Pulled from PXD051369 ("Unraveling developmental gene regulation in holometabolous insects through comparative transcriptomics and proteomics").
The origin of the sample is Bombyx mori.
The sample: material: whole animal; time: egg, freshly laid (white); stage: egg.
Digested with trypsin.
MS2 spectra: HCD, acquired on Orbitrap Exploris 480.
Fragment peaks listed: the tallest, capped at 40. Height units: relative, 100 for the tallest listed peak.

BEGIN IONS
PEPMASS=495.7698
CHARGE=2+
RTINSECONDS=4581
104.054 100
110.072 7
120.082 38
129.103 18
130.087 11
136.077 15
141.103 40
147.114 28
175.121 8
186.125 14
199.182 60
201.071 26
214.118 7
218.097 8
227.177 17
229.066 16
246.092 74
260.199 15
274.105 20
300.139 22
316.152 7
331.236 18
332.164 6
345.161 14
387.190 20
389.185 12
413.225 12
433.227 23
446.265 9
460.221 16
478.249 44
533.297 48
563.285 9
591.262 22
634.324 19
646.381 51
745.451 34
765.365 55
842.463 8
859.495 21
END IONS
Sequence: MNVLSDALK [very strong]
Modified residues: none
Matched intensity: 55%
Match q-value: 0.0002
Source protein: Ribosomal protein S15A (RpS15A, Q5UAM7)
Position in protein: 4-12
Observed mass: 989.525 Da
Residues whose order the peaks leave open: none
Fragment ions:
104.054,immonium M
129.103,y1-H2O
130.087,y1-NH3
147.114,y1
186.125,int NV-CO
214.118,int NV
218.097,a2
229.066,b2-NH3
246.092,b2
260.199,y2
274.105,int SDA
316.152,int LSD
331.236,y3
345.161,b3
387.190,int LSDA
446.265,y4
533.297,y5
646.381,y6
745.451,y7
842.463,y8-NH3
859.495,y8